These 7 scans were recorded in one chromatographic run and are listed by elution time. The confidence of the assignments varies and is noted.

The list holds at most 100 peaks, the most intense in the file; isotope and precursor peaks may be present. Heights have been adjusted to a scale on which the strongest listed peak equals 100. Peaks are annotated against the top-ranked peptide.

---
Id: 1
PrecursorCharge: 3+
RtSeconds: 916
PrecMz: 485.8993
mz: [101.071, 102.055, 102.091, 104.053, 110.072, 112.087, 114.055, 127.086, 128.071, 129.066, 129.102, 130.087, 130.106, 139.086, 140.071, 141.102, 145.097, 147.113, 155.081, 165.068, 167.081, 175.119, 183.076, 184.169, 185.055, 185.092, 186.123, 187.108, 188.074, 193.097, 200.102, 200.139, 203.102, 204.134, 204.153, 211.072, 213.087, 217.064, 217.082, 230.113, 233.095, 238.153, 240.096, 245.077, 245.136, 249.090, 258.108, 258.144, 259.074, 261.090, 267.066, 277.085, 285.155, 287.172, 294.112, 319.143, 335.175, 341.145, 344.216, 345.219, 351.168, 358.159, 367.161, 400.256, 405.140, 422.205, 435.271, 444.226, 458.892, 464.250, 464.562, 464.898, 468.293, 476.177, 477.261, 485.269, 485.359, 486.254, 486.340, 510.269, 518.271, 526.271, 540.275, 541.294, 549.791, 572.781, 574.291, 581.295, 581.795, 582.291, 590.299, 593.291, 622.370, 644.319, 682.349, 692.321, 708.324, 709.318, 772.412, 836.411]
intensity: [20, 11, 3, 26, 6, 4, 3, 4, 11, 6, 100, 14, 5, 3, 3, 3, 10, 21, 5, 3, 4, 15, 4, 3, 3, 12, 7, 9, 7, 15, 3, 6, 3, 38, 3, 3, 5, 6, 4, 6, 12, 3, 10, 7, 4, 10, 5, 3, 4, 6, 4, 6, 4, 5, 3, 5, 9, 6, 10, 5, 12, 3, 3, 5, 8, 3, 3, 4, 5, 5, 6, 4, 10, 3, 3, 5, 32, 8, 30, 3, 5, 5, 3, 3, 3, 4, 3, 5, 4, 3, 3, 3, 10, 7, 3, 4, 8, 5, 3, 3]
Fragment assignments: 147.113 [y1 +K], 204.134 [y2 +G], 367.161 [y3 +M[Dioxidation]], 526.271 [y9++], 590.299 [y10++ +Q], 277.085 [b2 +M[Oxidation]E], 405.140 [b3 +Q], 476.177 [b4 +A], 129.102 [y1-H2O], 130.087 [y1-NH3], 186.123 [y2-H2O], 187.108 [y2-NH3], 581.295 [y10-H2O++], 213.087 [b2-CH4SO], 259.074 [b2-H2O], 341.145 [b3-CH4SO], 540.275 [b5-CH4SO], 249.090 [a2], 464.562 [p-CH4SO+++], 358.159 [internal DEI], 486.254 [internal KDEI], 101.071 [imm. Q], 102.055 [imm. E], 104.053 [imm. M], 130.106 [y1-H2O isotope], 464.898 [p-CH4SO+++ isotope], 581.795 [y10-H2O++ isotope]
Plausible peptides:
#1 M[Oxidation]EQAKKDEIM[Dioxidation]GK, 0.35
#2 something else, 0.65
Neutral mass: 1454.676 Da

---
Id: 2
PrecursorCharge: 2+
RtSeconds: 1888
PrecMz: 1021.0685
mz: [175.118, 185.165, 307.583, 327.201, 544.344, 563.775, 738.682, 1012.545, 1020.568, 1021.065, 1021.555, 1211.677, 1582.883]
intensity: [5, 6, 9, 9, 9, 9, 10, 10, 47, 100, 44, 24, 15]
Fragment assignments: 544.344 [y6], 1211.677 [y12], 1582.883 [y16], 327.201 [b3 +VLN], 185.165 [a2], 1020.568 [p++], 1021.065 [p++ isotope]
Plausible peptides:
#1 VLNMGSVKPIDRDAIAAAAK at M+1, 0.60
#2 something else, 0.40
Neutral mass: 2040.122 Da (M+1 peak)

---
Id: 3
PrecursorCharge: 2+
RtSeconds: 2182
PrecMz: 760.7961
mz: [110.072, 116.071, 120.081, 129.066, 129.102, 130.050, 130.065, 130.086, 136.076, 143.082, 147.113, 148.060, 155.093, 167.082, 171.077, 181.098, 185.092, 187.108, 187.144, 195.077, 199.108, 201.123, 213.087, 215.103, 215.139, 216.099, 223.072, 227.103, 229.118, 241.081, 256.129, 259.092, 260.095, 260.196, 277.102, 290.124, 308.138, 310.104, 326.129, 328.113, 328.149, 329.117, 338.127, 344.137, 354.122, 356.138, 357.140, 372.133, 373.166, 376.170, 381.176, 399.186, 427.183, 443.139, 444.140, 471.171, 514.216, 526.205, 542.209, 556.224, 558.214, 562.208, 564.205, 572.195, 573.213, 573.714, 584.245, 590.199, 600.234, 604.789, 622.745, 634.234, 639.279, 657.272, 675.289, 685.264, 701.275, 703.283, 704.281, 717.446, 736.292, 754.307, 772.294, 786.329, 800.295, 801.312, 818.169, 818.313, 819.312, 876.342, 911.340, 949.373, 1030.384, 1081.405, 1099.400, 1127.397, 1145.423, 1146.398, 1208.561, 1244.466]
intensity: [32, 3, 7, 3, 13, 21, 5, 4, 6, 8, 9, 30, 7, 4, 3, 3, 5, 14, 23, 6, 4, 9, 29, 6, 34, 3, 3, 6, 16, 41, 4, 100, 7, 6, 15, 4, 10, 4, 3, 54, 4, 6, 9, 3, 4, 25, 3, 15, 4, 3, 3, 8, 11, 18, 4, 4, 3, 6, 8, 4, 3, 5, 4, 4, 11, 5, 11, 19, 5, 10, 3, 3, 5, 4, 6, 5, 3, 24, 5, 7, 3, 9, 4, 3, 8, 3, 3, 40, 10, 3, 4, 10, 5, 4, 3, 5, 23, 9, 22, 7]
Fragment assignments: 148.060 [y1 +E], 277.102 [y2 +E], 376.170 [y3 +V], 372.133 [b3 +SM[Oxidation]H], 590.199 [b4 +W[Dioxidation]], 703.283 [b5 +I], 818.313 [b6 +D], 1030.384 [b8 +PD], 1145.423 [b9 +D], 573.213 [b9++], 1244.466 [b10 +V], 622.745 [b10++], 130.050 [y1-H2O], 259.092 [y2-H2O], 171.077 [b2-CH4SO], 354.122 [b3-H2O], 526.205 [b4-CH4SO], 572.195 [b4-H2O], 685.264 [b5-H2O], 800.295 [b6-H2O], 1127.397 [b9-H2O], 564.205 [b9-H2O++], 344.137 [a3], 562.208 [a4], 675.289 [a5], 328.113 [internal DPD], 427.183 [internal PDDV], 443.139 [internal DPDD], 556.224 [internal PDDVE], 584.245 [internal HW[Dioxidation]ID], 110.072 [imm. H], 260.095 [y2-H2O isotope], 329.117 [internal DPD isotope], 444.140 [internal DPDD isotope], 573.714 [b9++ isotope], 704.281 [b5 isotope], 819.312 [b6 isotope]
Plausible peptides:
#1 SM[Oxidation]HW[Dioxidation]IDPDDVEE, 0.55
#2 SMH[Oxidation]W[Dioxidation]IDPDDVEE, 0.15
#3 something else, 0.30
Neutral mass: 1519.578 Da

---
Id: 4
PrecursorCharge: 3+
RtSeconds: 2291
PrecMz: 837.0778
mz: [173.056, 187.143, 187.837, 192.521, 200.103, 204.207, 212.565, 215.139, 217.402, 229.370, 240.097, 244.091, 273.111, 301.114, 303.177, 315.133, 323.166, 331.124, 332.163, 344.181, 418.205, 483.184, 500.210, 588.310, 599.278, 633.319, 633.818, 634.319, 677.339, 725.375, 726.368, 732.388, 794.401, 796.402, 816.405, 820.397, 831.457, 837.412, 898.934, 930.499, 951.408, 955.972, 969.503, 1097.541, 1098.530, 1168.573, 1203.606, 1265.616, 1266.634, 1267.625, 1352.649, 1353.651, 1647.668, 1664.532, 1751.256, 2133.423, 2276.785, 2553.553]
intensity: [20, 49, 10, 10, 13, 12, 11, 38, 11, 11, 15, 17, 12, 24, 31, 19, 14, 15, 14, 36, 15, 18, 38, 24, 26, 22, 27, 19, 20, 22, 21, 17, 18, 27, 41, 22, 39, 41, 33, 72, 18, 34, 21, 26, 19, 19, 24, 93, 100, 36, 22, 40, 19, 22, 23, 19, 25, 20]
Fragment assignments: 303.177 [y3 +AGR], 418.205 [y4 +D], 588.310 [y6 +GL], 725.375 [y7 +H], 796.402 [y8 +A], 1097.541 [y11 +ETA], 1168.573 [y12 +A], 1265.616 [y13 +P], 633.319 [y13++], 1352.649 [y14 +S], 173.056 [b2 +DG], 301.114 [b3 +Q], 500.210 [b5 +QA], 599.278 [b6 +V], 483.184 [b5-NH3], 244.091 [internal AGD], 331.124 [internal SAGD], 633.818 [y13++ isotope], 634.319 [y13++ 2nd isotope], 1353.651 [y14 isotope]
Plausible peptides:
#1 DGQQAVISAGDLSPAETAAHGLDAGR at M+2, 0.99
Elemental formula: C103H167N33O40
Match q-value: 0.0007
Neutral mass: 2508.212 Da (M+2 peak)
Residues whose order the peaks leave open: D1-G2, Q4-A5, I7-L12, E16-A18, G21-L22, A24-R26

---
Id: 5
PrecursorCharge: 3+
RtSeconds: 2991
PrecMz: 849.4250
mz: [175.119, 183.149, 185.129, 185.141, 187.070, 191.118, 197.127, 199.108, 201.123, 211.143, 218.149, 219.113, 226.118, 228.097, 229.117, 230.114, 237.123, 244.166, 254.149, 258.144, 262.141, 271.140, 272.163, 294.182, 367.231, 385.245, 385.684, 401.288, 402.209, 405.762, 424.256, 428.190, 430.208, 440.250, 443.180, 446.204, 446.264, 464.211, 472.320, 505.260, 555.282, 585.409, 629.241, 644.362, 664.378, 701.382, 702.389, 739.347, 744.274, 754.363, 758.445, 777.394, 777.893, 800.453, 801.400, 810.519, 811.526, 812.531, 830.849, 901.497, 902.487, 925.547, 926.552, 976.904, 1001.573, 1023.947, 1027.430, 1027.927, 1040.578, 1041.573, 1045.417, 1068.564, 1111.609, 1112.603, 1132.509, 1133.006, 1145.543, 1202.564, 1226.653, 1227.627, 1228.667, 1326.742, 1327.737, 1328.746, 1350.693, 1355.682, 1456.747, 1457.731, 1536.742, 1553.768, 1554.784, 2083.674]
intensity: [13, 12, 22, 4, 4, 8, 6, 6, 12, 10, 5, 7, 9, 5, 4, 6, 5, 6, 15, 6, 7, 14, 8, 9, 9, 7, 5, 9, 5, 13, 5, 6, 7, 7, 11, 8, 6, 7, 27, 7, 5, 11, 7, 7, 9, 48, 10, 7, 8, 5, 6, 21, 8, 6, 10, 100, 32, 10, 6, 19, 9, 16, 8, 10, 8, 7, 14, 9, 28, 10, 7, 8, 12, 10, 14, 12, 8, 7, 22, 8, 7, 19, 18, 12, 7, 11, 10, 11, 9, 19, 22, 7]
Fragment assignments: 175.119 [y1 +R], 401.288 [y3 +II], 472.320 [y4 +A], 585.409 [y5 +I], 810.519 [y7 +PQ], 405.762 [y7++], 925.547 [y8 +D], 1040.578 [y9 +D], 1111.609 [y10 +A], 1226.653 [y11 +D], 1355.682 [y12 +E], 1456.747 [y13 +T], 1553.768 [y14 +P], 777.394 [y14++], 219.113 [b2 +AF], 464.211 [b5 +SSA], 1536.742 [y14-NH3], 446.204 [b5-H2O], 191.118 [a2], 226.118 [internal AGP], 258.144 [internal SAV], 443.180 [internal PTED], 629.241 [internal PTEDAD], 777.893 [y14++ isotope], 811.526 [y7 isotope], 812.531 [y7 2nd isotope], 926.552 [y8 isotope], 1041.573 [y9 isotope], 1112.603 [y10 isotope], 1554.784 [y14 isotope]
Plausible peptides:
#1 AFSSAVGAGPFPTEDADDPQIAIIR at M+1, 0.99
Elemental formula: C113H173N29O38
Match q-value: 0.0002
Neutral mass: 2545.253 Da (M+1 peak)
Residues whose order the peaks leave open: A1-F2, S3-A5, V6-F11, P19-Q20

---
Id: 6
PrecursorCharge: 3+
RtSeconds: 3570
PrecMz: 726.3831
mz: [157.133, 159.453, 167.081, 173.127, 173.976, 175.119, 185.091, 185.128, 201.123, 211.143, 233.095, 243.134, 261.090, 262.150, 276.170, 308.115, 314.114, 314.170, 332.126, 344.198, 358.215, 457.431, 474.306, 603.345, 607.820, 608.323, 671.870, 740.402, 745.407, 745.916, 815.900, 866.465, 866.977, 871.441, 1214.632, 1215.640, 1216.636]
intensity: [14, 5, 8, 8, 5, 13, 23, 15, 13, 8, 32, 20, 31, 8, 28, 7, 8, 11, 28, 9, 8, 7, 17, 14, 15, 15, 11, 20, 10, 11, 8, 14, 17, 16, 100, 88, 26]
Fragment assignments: 175.119 [y1 +R], 262.150 [y2 +S], 474.306 [y4 +LV], 603.345 [y5 +E], 740.402 [y6 +H], 871.441 [y7 +M], 1214.632 [y10 +PFV], 607.820 [y10++], 671.870 [y11++ +K], 745.407 [y12++ +F], 866.465 [y14++ +EL], 261.090 [b2 +EM], 332.126 [b3 +A], 314.114 [b3-H2O], 233.095 [a2], 157.133 [internal AI-CO], 185.128 [internal AI], 243.134 [internal IE], 276.170 [internal FK], 314.170 [internal AIE], 344.198 [internal PFV], 608.323 [y10++ isotope], 745.916 [y12++ isotope], 1215.640 [y10 isotope], 1216.636 [y10 2nd isotope]
Plausible peptides:
#1 EMAIELFKPFVMHELVSR at M+1, 0.99
Elemental formula: C100H158N24O26S2
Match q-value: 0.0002
Neutral mass: 2176.127 Da (M+1 peak)
Residues whose order the peaks leave open: E1-M2, E5-L6, P9-V11, L15-V16

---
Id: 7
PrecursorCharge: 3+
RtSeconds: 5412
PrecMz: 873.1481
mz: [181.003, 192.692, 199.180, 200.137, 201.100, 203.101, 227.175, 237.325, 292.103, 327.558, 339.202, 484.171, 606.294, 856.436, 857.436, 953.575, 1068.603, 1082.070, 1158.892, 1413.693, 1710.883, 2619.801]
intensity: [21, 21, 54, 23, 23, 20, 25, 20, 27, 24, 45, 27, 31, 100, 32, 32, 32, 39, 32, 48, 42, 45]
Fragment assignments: 606.294 [y6], 856.436 [y8 +HL], 1068.603 [y10 +LV], 1710.883 [y16], 227.175 [b2 +LL], 199.180 [a2], 339.202 [internal PAVA], 857.436 [y8 isotope]
Plausible peptides:
#1 LLNNPAVAIGQLTNELVHLAEMAGK at M+1, 0.50
#2 LLNNPAVAIGQLTN[Deamidated]ELVHLAEMAGK, 0.05
#3 something else, 0.45
Neutral mass: 2616.422 Da (M+1 peak)

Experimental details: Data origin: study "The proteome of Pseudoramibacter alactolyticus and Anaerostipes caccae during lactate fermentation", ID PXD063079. Species in the dataset: Anaerostipes caccae and Pseudoramibacter alactolyticus. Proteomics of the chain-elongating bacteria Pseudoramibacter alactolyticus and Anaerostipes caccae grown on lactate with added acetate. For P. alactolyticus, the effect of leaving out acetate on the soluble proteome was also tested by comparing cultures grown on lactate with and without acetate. The sample: material: cells; time: mid-exponential phase. The proteins had been digested by trypsin. Instrument: Q Exactive, HCD.